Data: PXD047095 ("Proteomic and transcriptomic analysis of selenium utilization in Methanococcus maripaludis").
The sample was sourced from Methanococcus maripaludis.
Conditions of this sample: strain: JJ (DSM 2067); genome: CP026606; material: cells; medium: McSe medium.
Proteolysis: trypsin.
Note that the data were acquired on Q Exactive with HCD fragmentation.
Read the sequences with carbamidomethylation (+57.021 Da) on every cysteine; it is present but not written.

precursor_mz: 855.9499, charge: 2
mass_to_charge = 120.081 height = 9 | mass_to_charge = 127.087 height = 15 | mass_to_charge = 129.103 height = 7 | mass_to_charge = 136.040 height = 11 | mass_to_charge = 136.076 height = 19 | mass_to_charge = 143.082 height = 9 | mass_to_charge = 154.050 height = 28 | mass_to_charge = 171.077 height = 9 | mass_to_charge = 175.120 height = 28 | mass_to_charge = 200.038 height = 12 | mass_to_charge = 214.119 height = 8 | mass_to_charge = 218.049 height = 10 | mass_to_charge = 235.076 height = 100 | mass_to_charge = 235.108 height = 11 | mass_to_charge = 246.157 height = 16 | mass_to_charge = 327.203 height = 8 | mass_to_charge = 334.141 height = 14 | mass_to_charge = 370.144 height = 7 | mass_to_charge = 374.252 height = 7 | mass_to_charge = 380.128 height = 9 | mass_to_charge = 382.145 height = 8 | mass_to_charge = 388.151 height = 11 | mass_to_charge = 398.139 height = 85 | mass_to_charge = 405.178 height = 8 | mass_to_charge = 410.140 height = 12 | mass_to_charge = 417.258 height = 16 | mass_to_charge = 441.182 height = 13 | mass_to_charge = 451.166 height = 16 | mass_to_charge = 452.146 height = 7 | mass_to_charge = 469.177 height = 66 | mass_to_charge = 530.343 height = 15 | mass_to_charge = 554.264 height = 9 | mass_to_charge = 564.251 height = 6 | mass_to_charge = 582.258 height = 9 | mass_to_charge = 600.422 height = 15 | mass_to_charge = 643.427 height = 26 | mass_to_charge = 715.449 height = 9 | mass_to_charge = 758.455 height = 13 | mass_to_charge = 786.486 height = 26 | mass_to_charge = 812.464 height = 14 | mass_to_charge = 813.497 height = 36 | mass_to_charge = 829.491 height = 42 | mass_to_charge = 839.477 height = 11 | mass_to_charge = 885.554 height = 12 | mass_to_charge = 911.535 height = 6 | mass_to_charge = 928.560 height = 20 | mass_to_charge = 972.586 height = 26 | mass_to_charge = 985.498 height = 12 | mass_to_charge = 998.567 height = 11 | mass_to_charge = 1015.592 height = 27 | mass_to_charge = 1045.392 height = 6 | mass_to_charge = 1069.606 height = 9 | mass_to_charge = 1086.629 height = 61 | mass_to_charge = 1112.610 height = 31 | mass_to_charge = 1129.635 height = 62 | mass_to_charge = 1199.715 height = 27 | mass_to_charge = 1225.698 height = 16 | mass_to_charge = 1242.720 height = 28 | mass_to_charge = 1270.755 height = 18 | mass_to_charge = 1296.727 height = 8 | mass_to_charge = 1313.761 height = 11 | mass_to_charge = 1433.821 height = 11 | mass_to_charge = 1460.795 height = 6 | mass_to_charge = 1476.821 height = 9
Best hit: SM[Oxidation]YAINSVADILK[Carbamyl]AR
Reliability: probable
Modifications: oxidation on M2 and carbamylation on K13
Monoisotopic mass: 1709.8771 Da
Cleavages seen: 13 of 14
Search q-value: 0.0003
Species: Methanococcus maripaludis
Fragment assignments:
mass_to_charge = 120.081 height = 9 annotation = n/a | mass_to_charge = 127.087 height = 15 annotation = n/a | mass_to_charge = 129.103 height = 7 annotation = n/a | mass_to_charge = 136.040 height = 11 annotation = n/a | mass_to_charge = 136.076 height = 19 annotation = immonium Y | mass_to_charge = 143.082 height = 9 annotation = n/a | mass_to_charge = 154.050 height = 28 annotation = n/a | mass_to_charge = 171.077 height = 9 annotation = b_2-CH4SO | mass_to_charge = 175.120 height = 28 annotation = y_1 | mass_to_charge = 200.038 height = 12 annotation = n/a | mass_to_charge = 214.119 height = 8 annotation = n/a | mass_to_charge = 218.049 height = 10 annotation = n/a | mass_to_charge = 235.076 height = 100 annotation = b_2 | mass_to_charge = 235.108 height = 11 annotation = int. YA | mass_to_charge = 246.157 height = 16 annotation = y_2 | mass_to_charge = 327.203 height = 8 annotation = n/a | mass_to_charge = 334.141 height = 14 annotation = b_3-CH4SO | mass_to_charge = 370.144 height = 7 annotation = a_3 | mass_to_charge = 374.252 height = 7 annotation = n/a | mass_to_charge = 380.128 height = 9 annotation = b_3-H2O | mass_to_charge = 382.145 height = 8 annotation = int. M[Oxidation]YA | mass_to_charge = 388.151 height = 11 annotation = n/a | mass_to_charge = 398.139 height = 85 annotation = b_3 | mass_to_charge = 405.178 height = 8 annotation = b_4-CH4SO | mass_to_charge = 410.140 height = 12 annotation = n/a | mass_to_charge = 417.258 height = 16 annotation = y_3 | mass_to_charge = 441.182 height = 13 annotation = a_4 | mass_to_charge = 451.166 height = 16 annotation = b_4-H2O | mass_to_charge = 452.146 height = 7 annotation = n/a | mass_to_charge = 469.177 height = 66 annotation = b_4 | mass_to_charge = 530.343 height = 15 annotation = y_4 | mass_to_charge = 554.264 height = 9 annotation = a_5 | mass_to_charge = 564.251 height = 6 annotation = b_5-H2O | mass_to_charge = 582.258 height = 9 annotation = b_5 | mass_to_charge = 600.422 height = 15 annotation = n/a | mass_to_charge = 643.427 height = 26 annotation = y_5 | mass_to_charge = 715.449 height = 9 annotation = n/a | mass_to_charge = 758.455 height = 13 annotation = y_6 | mass_to_charge = 786.486 height = 26 annotation = n/a | mass_to_charge = 812.464 height = 14 annotation = y_7-NH3 | mass_to_charge = 813.497 height = 36 annotation = n/a | mass_to_charge = 829.491 height = 42 annotation = y_7 | mass_to_charge = 839.477 height = 11 annotation = n/a | mass_to_charge = 885.554 height = 12 annotation = n/a | mass_to_charge = 911.535 height = 6 annotation = y_8-NH3 | mass_to_charge = 928.560 height = 20 annotation = y_8 | mass_to_charge = 972.586 height = 26 annotation = n/a | mass_to_charge = 985.498 height = 12 annotation = n/a | mass_to_charge = 998.567 height = 11 annotation = y_9-NH3 | mass_to_charge = 1015.592 height = 27 annotation = y_9 | mass_to_charge = 1045.392 height = 6 annotation = n/a | mass_to_charge = 1069.606 height = 9 annotation = n/a | mass_to_charge = 1086.629 height = 61 annotation = n/a | mass_to_charge = 1112.610 height = 31 annotation = y_10-NH3 | mass_to_charge = 1129.635 height = 62 annotation = y_10 | mass_to_charge = 1199.715 height = 27 annotation = n/a | mass_to_charge = 1225.698 height = 16 annotation = y_11-NH3 | mass_to_charge = 1242.720 height = 28 annotation = y_11 | mass_to_charge = 1270.755 height = 18 annotation = n/a | mass_to_charge = 1296.727 height = 8 annotation = y_12-NH3 | mass_to_charge = 1313.761 height = 11 annotation = y_12 | mass_to_charge = 1433.821 height = 11 annotation = n/a | mass_to_charge = 1460.795 height = 6 annotation = n/a | mass_to_charge = 1476.821 height = 9 annotation = y_13